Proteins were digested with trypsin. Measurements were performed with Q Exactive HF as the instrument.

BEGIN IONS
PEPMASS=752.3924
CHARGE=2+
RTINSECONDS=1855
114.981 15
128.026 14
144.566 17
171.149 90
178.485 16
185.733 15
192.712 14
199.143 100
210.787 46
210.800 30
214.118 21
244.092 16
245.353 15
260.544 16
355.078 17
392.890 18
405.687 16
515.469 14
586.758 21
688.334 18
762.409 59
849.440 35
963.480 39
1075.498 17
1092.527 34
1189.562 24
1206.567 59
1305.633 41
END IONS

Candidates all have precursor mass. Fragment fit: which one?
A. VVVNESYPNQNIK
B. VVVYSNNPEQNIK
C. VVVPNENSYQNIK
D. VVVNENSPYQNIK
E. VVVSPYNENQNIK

Candidate D. Matches among the b and y ions: 5 for A, 3 for B, 3 for C, 7 for D and 3 for E.

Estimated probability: 0.99
Fragment annotation:
171.15: a2
199.14: b2
214.12: int(VN)
244.09: int(NE)
762.41: y6
849.44: y7
963.48: y8
1075.50: y9-NH3
1092.53: y9
1206.57: y10
1305.63: y11